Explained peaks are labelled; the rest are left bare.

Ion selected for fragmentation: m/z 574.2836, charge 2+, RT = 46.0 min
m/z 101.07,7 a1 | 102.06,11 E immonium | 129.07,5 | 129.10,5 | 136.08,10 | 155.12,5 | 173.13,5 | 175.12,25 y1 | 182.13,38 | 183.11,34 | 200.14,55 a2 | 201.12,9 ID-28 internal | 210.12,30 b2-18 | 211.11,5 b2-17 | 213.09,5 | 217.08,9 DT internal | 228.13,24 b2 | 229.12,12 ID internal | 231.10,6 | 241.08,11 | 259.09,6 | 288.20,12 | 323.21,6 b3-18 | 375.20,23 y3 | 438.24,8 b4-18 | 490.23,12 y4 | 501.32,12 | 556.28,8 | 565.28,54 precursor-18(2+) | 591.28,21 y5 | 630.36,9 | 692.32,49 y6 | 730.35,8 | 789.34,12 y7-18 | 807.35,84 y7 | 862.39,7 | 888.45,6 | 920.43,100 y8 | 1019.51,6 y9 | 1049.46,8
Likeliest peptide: QVIDTTDAER (very high, 99%)
Chemical formula: C46H78N14O20
Theoretical neutral mass: 1146.5517 Da
Cleavages seen: 8 of 9
Protein: Phosphoacetylglucosamine mutase (PGM3, A0A8V0X823)
Position in protein: 491-500

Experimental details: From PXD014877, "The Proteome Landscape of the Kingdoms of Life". Experimental condition: organism: Gallus gallus; fraction: high-pH fraction 7. Peptides were generated by digestion with trypsin. Data were collected with HCD fragmentation on Q Exactive.